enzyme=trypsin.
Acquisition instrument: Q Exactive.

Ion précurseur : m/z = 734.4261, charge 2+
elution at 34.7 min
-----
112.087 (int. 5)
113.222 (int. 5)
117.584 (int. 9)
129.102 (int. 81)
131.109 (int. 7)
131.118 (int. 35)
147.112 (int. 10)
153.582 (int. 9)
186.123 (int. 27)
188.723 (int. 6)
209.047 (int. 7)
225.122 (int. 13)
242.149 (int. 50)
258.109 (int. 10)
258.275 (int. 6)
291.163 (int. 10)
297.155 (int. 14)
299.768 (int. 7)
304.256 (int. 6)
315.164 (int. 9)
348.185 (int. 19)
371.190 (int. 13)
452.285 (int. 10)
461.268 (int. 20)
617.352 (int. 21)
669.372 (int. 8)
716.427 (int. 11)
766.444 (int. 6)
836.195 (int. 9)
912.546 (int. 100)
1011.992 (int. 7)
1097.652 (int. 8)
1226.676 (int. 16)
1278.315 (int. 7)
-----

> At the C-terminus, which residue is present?
It is lysine (K).

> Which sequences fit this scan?
LQEGKPVVGVLGGSK
Conf.: 99%
Alternatives: none close

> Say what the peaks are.
  129.102 y1-H2O+
  147.112 y1+
  186.123 int. GK
  225.122 b2-NH3+
  242.149 b2+
  258.109 int. QE
  291.163 y3+
  297.155 int. EGK-H2O
  315.164 int. EGK
  348.185 y4+
  371.190 b3+
  452.285 int. PVVGV
  461.268 y5+
  617.352 y7+
  669.372 y14-NH3++
  716.427 y8+
  912.546 y10+
  1097.652 y12+

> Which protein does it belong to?
N5-carboxyaminoimidazole ribonucleotide mutase (purE, A0A0K2GI72), residues 19 to 33.